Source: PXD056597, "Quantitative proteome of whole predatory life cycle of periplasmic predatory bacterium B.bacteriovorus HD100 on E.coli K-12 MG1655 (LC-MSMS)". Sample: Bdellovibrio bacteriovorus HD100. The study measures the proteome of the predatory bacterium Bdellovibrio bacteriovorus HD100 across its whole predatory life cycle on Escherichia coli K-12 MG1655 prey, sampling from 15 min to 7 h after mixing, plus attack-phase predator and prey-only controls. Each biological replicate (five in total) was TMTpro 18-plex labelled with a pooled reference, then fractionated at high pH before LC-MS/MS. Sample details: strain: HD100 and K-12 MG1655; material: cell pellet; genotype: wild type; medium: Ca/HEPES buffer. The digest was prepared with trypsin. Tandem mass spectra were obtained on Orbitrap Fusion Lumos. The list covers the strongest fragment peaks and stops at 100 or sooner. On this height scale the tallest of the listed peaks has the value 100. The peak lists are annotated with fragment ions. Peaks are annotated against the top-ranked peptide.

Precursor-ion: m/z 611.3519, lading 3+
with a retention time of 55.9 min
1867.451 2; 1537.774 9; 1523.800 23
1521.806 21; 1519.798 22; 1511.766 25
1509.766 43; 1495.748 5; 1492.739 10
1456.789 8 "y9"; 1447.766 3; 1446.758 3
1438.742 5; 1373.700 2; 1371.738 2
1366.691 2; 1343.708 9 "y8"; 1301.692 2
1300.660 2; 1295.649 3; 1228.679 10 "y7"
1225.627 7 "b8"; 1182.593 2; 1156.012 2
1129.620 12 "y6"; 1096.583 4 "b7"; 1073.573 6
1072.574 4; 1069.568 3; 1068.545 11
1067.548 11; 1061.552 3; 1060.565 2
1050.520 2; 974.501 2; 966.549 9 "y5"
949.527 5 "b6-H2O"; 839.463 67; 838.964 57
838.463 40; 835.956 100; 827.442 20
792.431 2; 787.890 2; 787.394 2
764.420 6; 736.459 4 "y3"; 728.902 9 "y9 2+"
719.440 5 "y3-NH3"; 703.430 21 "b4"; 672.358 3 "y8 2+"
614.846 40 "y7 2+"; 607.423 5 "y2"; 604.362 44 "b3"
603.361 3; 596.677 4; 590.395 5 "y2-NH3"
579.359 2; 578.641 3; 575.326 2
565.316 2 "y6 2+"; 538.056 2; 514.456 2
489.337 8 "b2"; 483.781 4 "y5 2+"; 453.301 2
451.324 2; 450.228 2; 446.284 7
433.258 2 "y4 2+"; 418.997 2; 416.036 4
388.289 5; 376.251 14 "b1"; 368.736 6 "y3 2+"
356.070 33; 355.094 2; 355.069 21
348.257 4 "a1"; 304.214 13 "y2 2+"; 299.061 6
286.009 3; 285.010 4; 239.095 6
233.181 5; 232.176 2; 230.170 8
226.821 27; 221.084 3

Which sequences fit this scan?
(tmtpro)-ALDVYTEEK(tmtpro)R - 99%